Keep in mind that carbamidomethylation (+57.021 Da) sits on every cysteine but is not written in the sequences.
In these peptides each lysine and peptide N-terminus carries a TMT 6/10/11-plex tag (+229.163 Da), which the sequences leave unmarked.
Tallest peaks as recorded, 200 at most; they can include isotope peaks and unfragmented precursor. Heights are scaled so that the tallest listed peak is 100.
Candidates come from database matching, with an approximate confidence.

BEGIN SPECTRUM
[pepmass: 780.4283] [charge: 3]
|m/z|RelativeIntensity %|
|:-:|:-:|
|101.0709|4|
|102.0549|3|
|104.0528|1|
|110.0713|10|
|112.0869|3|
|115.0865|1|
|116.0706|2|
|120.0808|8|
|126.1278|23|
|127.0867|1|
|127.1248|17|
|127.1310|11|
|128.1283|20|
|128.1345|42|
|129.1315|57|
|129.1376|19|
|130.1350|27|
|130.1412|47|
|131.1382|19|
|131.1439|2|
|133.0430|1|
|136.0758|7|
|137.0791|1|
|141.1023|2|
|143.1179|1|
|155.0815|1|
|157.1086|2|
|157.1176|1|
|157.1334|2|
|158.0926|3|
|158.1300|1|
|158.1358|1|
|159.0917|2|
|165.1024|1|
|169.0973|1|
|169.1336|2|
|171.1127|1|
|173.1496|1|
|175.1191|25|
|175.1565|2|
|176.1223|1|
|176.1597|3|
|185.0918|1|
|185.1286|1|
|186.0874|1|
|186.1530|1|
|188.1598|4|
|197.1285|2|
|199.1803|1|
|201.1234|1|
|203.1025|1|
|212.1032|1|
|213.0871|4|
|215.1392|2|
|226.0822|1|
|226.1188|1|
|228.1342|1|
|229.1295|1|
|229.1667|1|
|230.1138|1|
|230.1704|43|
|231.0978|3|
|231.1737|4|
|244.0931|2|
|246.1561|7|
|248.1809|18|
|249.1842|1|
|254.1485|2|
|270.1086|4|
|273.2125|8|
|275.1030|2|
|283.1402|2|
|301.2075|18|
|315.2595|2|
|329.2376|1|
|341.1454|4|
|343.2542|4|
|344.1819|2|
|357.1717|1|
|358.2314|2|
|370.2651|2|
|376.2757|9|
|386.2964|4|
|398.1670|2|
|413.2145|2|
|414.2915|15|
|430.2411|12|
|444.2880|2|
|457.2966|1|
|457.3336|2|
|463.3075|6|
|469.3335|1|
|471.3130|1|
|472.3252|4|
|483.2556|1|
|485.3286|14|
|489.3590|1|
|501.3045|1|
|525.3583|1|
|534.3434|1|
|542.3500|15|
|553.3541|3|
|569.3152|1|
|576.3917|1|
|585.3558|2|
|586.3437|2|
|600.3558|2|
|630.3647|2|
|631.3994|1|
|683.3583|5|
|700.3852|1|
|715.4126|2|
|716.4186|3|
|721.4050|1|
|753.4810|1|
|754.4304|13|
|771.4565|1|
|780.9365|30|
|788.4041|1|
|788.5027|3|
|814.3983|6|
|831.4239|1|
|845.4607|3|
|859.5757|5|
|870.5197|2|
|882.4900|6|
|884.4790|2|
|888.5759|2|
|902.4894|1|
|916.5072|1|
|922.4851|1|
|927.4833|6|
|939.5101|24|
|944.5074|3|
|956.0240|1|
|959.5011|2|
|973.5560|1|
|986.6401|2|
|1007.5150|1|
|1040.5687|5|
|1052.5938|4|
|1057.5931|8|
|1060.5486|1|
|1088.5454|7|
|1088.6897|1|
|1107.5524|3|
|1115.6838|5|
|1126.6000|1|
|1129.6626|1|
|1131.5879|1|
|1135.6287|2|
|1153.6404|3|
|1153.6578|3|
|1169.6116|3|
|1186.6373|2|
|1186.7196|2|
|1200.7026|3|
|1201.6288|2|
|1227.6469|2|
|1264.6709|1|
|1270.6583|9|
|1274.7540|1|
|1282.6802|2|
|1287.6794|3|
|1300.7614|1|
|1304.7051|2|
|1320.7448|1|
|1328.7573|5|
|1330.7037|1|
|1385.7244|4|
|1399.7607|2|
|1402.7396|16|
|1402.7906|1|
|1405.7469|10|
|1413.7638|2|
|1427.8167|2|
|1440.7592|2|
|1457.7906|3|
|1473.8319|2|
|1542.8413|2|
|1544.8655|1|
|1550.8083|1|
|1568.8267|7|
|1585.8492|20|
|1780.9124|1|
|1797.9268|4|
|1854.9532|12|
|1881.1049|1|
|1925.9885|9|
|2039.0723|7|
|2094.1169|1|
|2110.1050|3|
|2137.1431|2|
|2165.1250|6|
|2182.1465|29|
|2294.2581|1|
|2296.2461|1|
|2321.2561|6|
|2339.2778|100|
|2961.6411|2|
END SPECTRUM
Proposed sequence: ALAGPDQGITEILMNRPSAR (99%)
Elemental formula: C97[13C]4H172N29[15N]O31S | Monoisotopic mass: 2338.2630 Da | Precursor mass error: +0.0 ppm | Share of listed intensity explained: 70% | Cleavages seen: 17 of 19 | Protein match: Enoyl-CoA hydratase domain-containing protein 2, mitochondrial (ECHDC2, Q86YB7) | Position in protein: 34-53 | Taxon: Homo sapiens | Order taken from the database: P5-D6, P17-S18
Assignments:
101.0709	imm Q
102.0549	imm E
104.0528	imm M
112.0869	imm R-NH3
126.1278	tag reporter
127.0867	GP-CO internal
127.1248	tag reporter
127.1310	tag reporter
128.1283	tag reporter
128.1345	tag reporter
129.1315	tag reporter
129.1376	tag reporter
130.1350	tag reporter
130.1412	tag reporter
131.1382	tag reporter
131.1439	tag reporter
143.1179	GI-CO internal
155.0815	GP internal
157.1086	y1-H2O
157.1334	LA-CO internal
158.0926	y1-NH3
171.1127	GI internal
175.1191	y1
176.1223	y1 isotope
185.0918	PS internal
185.1286	LA internal
186.0874	QG internal
197.1285	IT-H2O internal
203.1025	TE-CO internal
213.0871	PD internal
215.1392	IT internal
226.1188	AGP internal
229.1295	y2-NH3
230.1704	tag ion
231.0978	TE internal
231.1737	tag ion isotope
244.0931	DQ internal
246.1561	y2
270.1086	GPD internal
273.2125	a1
301.2075	b1
341.1454	PDQ internal
344.1819	ITE internal
386.2964	a2
398.1670	GPDQ internal
413.2145	y4-NH3
414.2915	b2
430.2411	y4
457.3336	a3
485.3286	b3
542.3500	b4
569.3152	y5-NH3
586.3437	y5
683.3583	y6-NH3
700.3852	y6
754.4304	b6
814.3983	y7-NH3
831.4239	y7
882.4900	b7
922.4851	b8-NH3
927.4833	y8-NH3
939.5101	b8
944.5074	y8
1040.5687	y9-NH3
1052.5938	b9
1057.5931	y9
1135.6287	b10-H2O
1153.6404	b10
1169.6116	y10-NH3
1186.6373	y10
1264.6709	b11-H2O
1270.6583	y11-NH3
1282.6802	b11
1287.6794	y11
1440.7592	y13-NH3
1457.7906	y13
1568.8267	y14-NH3
1585.8492	y14
1780.9124	y16-NH3
1797.9268	y16
1854.9532	y17
1925.9885	y18
2039.0723	y19
2094.1169	b18
2339.2778	p

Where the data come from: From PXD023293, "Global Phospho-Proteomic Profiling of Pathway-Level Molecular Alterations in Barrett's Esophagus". Sampled organism(s): Homo sapiens. Experimental condition: material: esophageal biopsy; multiplexed: Barrett's esophagus, paired adjacent normal and non-Barrett's control biopsies. Enzymatic digestion was performed using trypsin. Run on Q Exactive HF-X. Fragment peaks have been charge-reduced to 1+ wherever their charge could be determined.